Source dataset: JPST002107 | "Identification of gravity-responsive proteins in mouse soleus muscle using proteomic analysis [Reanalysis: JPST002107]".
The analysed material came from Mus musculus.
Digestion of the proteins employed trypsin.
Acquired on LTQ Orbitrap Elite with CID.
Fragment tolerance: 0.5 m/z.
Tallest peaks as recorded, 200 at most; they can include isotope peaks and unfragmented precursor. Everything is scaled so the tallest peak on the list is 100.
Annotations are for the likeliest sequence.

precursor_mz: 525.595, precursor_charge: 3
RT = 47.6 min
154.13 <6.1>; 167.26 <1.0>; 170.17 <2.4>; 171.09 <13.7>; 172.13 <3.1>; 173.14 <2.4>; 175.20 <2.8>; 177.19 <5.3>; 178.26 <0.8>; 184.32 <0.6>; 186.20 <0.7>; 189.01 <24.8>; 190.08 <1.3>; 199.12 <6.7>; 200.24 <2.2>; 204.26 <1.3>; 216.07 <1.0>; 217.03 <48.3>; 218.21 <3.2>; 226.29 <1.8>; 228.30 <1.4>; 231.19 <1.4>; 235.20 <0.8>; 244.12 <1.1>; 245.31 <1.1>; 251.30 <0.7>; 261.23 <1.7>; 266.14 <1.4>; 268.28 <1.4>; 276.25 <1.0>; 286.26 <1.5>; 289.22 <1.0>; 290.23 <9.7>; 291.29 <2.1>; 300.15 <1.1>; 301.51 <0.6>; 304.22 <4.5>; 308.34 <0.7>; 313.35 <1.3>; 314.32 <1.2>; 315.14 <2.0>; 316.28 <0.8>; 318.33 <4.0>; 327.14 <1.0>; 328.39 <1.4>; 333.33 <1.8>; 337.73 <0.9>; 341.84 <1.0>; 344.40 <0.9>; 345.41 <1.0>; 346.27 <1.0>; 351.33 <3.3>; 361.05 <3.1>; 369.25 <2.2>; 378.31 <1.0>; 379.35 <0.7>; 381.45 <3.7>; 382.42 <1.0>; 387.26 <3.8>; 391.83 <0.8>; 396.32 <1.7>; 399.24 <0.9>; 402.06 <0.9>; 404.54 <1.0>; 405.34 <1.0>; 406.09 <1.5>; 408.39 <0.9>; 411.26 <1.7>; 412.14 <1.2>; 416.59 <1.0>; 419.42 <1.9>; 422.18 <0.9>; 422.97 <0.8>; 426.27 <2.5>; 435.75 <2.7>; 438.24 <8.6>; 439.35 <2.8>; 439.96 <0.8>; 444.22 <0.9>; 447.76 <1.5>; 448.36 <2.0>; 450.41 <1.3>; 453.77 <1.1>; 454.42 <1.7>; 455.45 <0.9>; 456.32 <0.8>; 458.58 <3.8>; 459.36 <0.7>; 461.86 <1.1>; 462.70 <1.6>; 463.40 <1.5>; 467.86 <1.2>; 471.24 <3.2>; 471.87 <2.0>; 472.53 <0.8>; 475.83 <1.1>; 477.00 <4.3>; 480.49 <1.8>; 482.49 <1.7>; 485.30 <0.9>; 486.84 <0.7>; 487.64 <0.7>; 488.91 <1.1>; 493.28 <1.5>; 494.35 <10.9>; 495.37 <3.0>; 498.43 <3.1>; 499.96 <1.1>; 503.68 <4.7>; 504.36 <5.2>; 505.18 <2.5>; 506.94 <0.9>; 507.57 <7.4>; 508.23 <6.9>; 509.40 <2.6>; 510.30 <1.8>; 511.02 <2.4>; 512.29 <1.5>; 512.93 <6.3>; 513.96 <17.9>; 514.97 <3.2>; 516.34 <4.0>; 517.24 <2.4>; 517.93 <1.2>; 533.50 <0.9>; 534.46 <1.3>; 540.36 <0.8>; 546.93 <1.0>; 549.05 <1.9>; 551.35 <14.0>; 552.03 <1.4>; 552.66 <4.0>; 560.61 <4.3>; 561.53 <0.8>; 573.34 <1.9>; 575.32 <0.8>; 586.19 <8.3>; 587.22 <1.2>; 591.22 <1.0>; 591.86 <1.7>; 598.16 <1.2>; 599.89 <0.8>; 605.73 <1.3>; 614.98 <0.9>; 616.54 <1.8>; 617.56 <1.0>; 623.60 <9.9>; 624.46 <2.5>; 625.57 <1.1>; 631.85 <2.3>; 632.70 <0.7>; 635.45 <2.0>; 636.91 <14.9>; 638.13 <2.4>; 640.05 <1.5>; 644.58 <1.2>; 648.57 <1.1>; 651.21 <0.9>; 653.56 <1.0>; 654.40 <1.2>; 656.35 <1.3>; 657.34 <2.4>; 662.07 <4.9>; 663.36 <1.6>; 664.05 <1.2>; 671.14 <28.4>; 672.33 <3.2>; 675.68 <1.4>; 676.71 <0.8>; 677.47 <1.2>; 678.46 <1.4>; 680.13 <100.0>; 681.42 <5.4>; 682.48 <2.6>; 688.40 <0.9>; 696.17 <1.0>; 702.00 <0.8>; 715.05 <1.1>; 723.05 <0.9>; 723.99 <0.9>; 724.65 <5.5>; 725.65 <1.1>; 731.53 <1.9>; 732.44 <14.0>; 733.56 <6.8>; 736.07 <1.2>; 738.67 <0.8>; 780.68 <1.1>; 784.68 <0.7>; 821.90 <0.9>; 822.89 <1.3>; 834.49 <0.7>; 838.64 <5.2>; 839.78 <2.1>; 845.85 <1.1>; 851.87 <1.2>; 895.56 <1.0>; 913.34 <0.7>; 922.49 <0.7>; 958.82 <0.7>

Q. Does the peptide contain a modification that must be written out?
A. Yes, the peptide has carbamidomethylation on K6.

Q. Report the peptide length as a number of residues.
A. Peptide length = 13 residues.

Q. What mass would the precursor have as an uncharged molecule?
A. 1573.763 Da. Working: subtract the proton mass 1.00728 from the m/z, then multiply by 3.

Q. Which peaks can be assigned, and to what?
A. y11++ (680.13), b2 (217.03), y11-H2O++ (671.14), y4 (494.35), y5 (623.60), y9++ (586.19), y6 (724.65), y7 (838.64), b3 (304.22), b8++ (477.00), y3 (381.45), y4 iso1 (495.37), y5 iso1 (624.46), y7 iso1 (839.78), y6 iso1 (725.65), y3 iso1 (382.42)

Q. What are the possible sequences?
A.
#1 SESTFK[+57.0215]NTEISFK	90%

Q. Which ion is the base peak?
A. The peak at m/z 680.13 is the ion y11++, which here means the last 11 residues (STFKNTEISFK), charge 2+.

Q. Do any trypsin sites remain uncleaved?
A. Count: 0.